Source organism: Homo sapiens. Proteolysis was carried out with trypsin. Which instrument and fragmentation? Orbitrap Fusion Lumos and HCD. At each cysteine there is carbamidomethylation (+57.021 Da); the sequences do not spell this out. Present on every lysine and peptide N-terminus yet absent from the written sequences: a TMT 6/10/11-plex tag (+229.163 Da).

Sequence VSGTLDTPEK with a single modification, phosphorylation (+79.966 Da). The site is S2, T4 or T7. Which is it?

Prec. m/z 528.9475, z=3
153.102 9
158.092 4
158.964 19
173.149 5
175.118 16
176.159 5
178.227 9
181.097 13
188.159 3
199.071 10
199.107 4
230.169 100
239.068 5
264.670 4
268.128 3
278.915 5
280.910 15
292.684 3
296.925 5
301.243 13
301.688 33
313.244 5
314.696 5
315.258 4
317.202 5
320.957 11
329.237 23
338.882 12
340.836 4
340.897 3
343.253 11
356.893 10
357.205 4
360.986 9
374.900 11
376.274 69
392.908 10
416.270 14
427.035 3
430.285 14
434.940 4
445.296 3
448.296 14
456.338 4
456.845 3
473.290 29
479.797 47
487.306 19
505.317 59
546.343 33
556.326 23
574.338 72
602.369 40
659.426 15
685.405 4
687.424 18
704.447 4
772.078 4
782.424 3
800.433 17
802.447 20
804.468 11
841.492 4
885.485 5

Fits T7, not T4: b4 at 574.338, b5 at 687.424 and b6 at 802.447. There is a fit between b3 at 473.290, b4 at 574.338 and b6 at 802.447 and T7, and none between b3 at 473.290, b4 at 574.338 and b6 at 802.447 and S2. site: T7 | peptide: VSGTLDT(ph)PEK.

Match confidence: very high, 99%
Fragment ions: cleaved tag = 230.169 | y3-H2O++ = 292.684 | a1 = 301.243 | y3++ = 301.688 | b1 = 329.237 | y1 = 376.274 | b2 = 416.270 | a3 = 445.296 | b3 = 473.290 | y2-H2O = 487.306 | y2 = 505.317 | a4 = 546.343 | b4-H2O = 556.326 | b4 = 574.338 | y3 = 602.369 | a5 = 659.426 | y4-H3PO4 = 685.405 | b5 = 687.424 | y5-H3PO4 = 800.433 | b6 = 802.447 | b7-H3PO4 = 885.485